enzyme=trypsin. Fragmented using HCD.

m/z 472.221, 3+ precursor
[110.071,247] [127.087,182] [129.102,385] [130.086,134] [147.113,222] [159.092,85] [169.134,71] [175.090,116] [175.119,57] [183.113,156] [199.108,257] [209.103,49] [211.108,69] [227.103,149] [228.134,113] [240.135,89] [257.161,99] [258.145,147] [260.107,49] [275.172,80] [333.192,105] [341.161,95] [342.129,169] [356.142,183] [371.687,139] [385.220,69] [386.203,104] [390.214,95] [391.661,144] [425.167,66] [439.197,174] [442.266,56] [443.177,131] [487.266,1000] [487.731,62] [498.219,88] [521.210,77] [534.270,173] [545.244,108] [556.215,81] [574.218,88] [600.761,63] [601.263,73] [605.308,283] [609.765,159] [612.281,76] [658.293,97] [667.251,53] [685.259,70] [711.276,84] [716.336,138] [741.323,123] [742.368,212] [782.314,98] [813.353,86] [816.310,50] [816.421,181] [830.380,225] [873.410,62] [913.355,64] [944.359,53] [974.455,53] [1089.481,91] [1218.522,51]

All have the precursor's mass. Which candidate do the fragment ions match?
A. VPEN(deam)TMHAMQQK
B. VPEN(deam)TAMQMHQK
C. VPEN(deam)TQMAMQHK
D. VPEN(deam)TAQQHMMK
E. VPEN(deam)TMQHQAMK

A, VPEN(deam)TMHAMQQK.

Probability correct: 0.99
Fragment annotation: Imm-H = 110.071; y1-H2O = 129.102; y1-NH3 = 130.086; y1 = 147.113; a2 = 169.134; y2-H2O = 257.161; y2-NH3 = 258.145; y2 = 275.172; int. PEN(deam) = 342.129; y6^2 = 371.687; y3-H2O = 385.220; y3-NH3 = 386.203; y11^3 = 439.197; int. PEN(deam)T = 443.177; y8^2 = 487.731; y4 = 534.270; y9^2 = 545.244; int. PEN(deam)TM = 574.218; y10-H2O^2 = 600.761; y10-H2O^2 isotope = 601.263; y5 = 605.308; y10^2 = 609.765; y11^2 = 658.293; int. PEN(deam)TMH = 711.276; y6 = 742.368; y7 = 873.410; y8 = 974.455; y9 = 1089.481; y10 = 1218.522